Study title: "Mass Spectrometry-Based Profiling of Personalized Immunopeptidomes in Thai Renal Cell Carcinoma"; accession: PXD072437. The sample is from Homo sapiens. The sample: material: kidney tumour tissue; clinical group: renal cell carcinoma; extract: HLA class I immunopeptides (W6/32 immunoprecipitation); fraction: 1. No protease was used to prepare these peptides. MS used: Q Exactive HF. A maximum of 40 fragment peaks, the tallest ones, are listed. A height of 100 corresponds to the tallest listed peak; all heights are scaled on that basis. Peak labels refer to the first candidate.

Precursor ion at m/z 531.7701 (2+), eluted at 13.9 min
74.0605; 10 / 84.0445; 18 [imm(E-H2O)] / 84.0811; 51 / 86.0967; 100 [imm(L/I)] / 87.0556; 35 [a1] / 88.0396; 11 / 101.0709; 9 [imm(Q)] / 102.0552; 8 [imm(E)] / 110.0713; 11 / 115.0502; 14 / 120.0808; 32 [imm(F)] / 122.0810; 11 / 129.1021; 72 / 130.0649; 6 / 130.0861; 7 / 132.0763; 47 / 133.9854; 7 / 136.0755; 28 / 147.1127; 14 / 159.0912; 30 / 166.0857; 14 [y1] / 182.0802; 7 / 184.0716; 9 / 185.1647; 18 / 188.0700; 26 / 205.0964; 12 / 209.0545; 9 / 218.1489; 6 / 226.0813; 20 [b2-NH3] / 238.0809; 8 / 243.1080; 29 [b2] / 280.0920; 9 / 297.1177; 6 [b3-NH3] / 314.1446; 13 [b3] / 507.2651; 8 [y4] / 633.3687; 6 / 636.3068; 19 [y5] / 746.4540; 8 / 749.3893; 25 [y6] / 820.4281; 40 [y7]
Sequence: NQAIERNAF, probability 99%
PTMs: none
Formula: C45H71N15O15
Theoretical neutral mass: 1061.5254 Da
Explained intensity: 46%
Bond coverage: 5 of 8
Neutral mass: 1061.526 Da
Order not shown by the fragments: N1-Q2, R6-A8